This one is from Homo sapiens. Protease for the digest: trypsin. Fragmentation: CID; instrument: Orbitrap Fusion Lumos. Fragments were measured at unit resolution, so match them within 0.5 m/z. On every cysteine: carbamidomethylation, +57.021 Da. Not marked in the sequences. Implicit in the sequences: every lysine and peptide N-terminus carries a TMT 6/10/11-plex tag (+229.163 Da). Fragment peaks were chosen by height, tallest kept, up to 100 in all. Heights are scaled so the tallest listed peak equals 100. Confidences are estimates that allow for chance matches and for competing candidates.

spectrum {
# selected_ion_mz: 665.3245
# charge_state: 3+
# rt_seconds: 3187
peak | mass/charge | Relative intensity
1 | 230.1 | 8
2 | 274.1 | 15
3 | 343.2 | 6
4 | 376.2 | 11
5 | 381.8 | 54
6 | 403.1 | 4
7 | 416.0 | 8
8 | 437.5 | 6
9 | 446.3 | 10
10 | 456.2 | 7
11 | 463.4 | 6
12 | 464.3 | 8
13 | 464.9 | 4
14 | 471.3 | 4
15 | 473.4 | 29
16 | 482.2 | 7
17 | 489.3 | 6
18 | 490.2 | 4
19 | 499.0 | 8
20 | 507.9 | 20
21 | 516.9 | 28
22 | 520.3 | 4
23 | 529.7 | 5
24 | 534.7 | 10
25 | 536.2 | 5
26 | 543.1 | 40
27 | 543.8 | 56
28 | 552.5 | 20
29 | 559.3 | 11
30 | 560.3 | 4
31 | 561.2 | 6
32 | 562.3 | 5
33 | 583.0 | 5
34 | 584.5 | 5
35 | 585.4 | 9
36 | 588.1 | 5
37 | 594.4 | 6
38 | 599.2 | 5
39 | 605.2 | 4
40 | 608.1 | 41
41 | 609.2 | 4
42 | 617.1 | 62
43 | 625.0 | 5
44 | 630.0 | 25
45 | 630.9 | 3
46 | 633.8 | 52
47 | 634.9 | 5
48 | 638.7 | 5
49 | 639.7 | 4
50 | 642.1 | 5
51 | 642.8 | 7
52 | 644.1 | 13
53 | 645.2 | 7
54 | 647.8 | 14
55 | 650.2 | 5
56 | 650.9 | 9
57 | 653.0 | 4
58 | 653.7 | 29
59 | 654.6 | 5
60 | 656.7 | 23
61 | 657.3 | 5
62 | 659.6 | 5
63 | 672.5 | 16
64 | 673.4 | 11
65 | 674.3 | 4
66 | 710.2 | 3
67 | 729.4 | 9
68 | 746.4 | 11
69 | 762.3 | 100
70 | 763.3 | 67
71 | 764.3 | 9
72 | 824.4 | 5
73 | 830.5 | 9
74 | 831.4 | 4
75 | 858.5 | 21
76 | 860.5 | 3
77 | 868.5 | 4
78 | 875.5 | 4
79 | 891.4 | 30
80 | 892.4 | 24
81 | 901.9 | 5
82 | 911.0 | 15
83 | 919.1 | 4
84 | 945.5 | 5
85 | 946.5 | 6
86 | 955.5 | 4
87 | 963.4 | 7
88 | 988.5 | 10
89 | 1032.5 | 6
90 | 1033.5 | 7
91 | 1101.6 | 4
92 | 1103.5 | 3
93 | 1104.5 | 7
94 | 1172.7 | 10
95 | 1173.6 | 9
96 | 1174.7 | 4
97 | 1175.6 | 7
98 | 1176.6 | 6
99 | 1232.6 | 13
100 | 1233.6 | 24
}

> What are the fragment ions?
y2 at 274.1, y6²⁺ at 381.8, y7²⁺ or b2 at 446.3, b7²⁺ or y8-NH3²⁺ at 473.4, b8-H2O²⁺ at 507.9, b8²⁺ at 516.9, y4 at 536.2, b9-H2O²⁺ at 543.1, b9²⁺ at 552.5, b3 at 559.3, b3+i at 560.3, b10-H2O²⁺ at 608.1, b10²⁺ at 617.1, b4 at 672.5, b5 at 729.4, y6 at 762.3, b6 at 830.5, b6+i at 831.4, y7 at 891.4, b7 at 945.5, b8 at 1032.5, b9 at 1103.5, b10 at 1232.6

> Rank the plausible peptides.
SELLGTDSAEPEM[+15.9949]DVR
Est. probability: 99%
Alternatives: nothing close

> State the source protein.
Vesicle transport protein USE1 (USE1, Q9NZ43), residues 123 to 138.

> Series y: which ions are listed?
y2, y4, y6 and y7.

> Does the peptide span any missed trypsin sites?
No missed cleavages.

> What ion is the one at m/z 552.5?
At m/z 552.5 the ion is b9²⁺, which denotes the first 9 residues (SELLGTDSA), charge 2+.